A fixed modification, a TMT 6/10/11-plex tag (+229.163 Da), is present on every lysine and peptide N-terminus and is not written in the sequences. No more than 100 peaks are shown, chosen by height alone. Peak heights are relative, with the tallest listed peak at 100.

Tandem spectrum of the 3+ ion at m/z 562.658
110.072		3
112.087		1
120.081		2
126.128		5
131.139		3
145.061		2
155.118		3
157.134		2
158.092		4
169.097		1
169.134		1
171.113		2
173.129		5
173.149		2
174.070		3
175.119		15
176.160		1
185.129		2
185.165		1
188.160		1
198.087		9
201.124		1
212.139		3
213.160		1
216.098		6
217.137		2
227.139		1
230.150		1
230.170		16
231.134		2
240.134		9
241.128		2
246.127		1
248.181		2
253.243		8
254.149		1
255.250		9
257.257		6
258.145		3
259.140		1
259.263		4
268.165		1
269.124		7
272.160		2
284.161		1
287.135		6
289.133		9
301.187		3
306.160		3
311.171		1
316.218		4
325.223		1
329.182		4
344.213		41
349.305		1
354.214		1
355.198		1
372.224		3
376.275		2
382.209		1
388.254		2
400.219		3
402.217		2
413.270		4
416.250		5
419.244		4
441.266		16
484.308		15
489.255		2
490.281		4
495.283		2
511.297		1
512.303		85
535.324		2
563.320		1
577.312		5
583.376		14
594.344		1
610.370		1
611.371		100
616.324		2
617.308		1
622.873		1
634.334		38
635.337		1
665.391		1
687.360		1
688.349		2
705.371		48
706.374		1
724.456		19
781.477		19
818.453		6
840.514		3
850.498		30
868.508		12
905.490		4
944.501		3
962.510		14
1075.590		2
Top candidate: NPAVLGSIAGSAIMR [near certain, 99%]
Formula: C70[13C]4H129N20[15N]O21S
Monoisotopic mass: 1684.9497 Da
Share of listed intensity explained: 86%
Bond coverage: 14 of 14
Protein match: ATP-dependent (S)-NAD(P)H-hydrate dehydratase (KIW84_014939, A0A9D5H090)
Neutral mass: 1684.952 Da
Stretches of unproven order: none
Matched peaks:
112.087  immonium R-17
126.128  reporter ion
131.139  reporter ion
145.061  int GS
157.134  int IA-28
158.092  y1-17
169.097  int PA
171.113  int AV
173.129  int SI-28
175.119  y1
185.129  int IA
185.165  int VL-28
198.087  int AGS-18
201.124  int SI
213.160  int VL
216.098  int AGS
230.170  whole tag
240.134  int LGS-18
254.149  int SIA-18
258.145  int LGS
268.165  int PAV
272.160  int SIA
287.135  int AGSA
289.133  y2-17
306.160  y2
316.218  a1
329.182  int GSIA
344.213  b1
402.217  y3-17
413.270  a2
419.244  y3
441.266  b2
484.308  a3
490.281  y4
512.303  b3
577.312  y5
583.376  a4
594.344  b4-17
611.371  b4
616.324  y6-18
617.308  y6-17
634.334  y6
635.337  y6 isotope
687.360  y7-18
688.349  y7-17
705.371  y7
706.374  y7 isotope
724.456  b5
781.477  b6
818.453  y8
840.514  a7
850.498  b7-18
868.508  b7
905.490  y9
944.501  y10-18
962.510  y10
1075.590  y11

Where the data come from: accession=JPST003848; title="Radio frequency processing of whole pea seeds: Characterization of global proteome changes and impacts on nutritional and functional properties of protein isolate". The specimen is from Lathyrus oleraceus subsp. oleraceus. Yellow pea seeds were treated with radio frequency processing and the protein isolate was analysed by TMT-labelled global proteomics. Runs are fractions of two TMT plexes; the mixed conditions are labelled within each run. The sample: material: seed protein isolate. Digested with trypsin. Instrument = Q Exactive.